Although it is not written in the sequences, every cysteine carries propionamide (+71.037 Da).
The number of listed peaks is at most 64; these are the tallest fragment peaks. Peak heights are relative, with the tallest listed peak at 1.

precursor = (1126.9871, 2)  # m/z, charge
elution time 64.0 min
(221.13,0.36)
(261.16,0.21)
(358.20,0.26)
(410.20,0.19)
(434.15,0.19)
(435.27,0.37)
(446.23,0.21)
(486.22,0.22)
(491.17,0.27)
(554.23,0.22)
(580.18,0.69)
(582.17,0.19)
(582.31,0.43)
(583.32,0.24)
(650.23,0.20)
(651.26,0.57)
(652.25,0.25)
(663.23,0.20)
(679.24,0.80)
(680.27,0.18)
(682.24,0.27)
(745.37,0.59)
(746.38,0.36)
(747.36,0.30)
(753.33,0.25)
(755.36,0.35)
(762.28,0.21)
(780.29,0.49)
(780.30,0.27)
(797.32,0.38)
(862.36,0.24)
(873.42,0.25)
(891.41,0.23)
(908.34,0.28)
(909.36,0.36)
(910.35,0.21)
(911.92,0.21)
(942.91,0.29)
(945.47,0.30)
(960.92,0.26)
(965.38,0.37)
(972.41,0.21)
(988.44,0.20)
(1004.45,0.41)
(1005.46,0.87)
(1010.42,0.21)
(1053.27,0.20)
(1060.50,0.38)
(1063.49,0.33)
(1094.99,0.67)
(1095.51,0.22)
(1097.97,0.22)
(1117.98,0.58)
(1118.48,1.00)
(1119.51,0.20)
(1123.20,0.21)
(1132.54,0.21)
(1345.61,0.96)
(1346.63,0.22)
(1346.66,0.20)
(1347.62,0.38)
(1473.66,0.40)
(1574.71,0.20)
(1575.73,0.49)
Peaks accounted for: y3 435.27, b5 580.18, y4 582.31, b6 679.24, y5 745.37, b7-H2O 762.28, b7 780.29, y6 873.42, b8 908.34, b9 965.38, precursor-CH4SO 2+ 1094.99, precursor-H2O 2+ 1117.98, precursor-NH3 2+ 1118.48, y11 1345.61, y12 1473.66, y13 1574.71
Peptide call: DMGEM(ox)VTQGQTDAQYM(ox)FLR
Match probability: 0.70
Alternatives: DM(ox)GEMVTQGQTDAQYM(ox)FLR 0.25
Positional isomers that this scan does not fully resolve.
Protein: Spectrin beta chain, non-erythrocytic 1 (SPTBN1, Q01082)
Location: 1123-1141
Organism: Homo sapiens
Observed mass: 2251.960 Da

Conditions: In terms of species, the sample is from Homo sapiens. Sample details: material: cerebral cortex; clinical group: Alzheimer disease; extract: sarkosyl-insoluble fraction. The digesting enzyme was trypsin. The instrument was timsTOF Pro.